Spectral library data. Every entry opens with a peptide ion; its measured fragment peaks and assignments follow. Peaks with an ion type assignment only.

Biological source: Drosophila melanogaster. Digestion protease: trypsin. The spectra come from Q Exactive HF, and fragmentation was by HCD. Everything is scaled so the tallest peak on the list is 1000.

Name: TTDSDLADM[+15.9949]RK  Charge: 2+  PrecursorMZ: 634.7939
- 130.087 = 358 [y1-NH3]
- 175.108 = 859 [a2]
- 185.093 = 269 [b2-H2O]
- 203.103 = 672 [b2]
- 300.120 = 392 [b3-H2O]
- 318.132 = 172 [b3]
- 386.252 = 310 [y3-CH4SO]
- 405.161 = 139 [b4]
- 450.251 = 762 [y3]
- 476.236 = 259 [y8(2+)]
- 502.178 = 168 [b5-H2O]
- 520.190 = 317 [b5]
- 533.750 = 267 [y9(2+)]
- 552.270 = 204 [y10-CH4SO(2+)]
- 565.281 = 297 [y4]
- 584.273 = 294 [y10(2+)]
- 602.797 = 441 [p-CH4SO(2+)]
- 685.402 = 492 [y6-CH4SO]
- 749.393 = 821 [y6]
- 864.425 = 400 [y7]
- 887.464 = 303 [y8-CH4SO]
- 951.459 = 561 [y8]
- 1002.492 = 745 [y9-CH4SO]
- 1048.466 = 170 [y9-H2O]
- 1066.485 = 1000 [y9]
Confidence: 99%

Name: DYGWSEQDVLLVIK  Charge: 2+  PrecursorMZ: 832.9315
- 129.103 = 88 [y1-H2O]
- 130.087 = 104 [y1-NH3]
- 136.076 = 146 [Y immonium]
- 147.113 = 185 [y1]
- 159.092 = 810 [W immonium]
- 216.114 = 216 [int GW-CO]
- 244.110 = 192 [int GW]
- 251.102 = 586 [a2]
- 260.196 = 244 [y2]
- 279.097 = 248 [b2]
- 336.118 = 319 [b3]
- 359.265 = 152 [y3]
- 441.272 = 67 [int DVLL]
- 460.165 = 43 [int SEQD]
- 472.351 = 201 [y4]
- 494.203 = 121 [a4]
- 522.197 = 93 [b4]
- 585.433 = 180 [y5]
- 684.500 = 109 [y6]
- 799.532 = 173 [y7]
- 910.553 = 80 [y8-NH3]
- 927.586 = 228 [y8]
- 1056.628 = 270 [y9]
- 1143.664 = 1000 [y10]
- 1329.740 = 51 [y11]
- 1386.763 = 191 [y12]
Confidence: 99%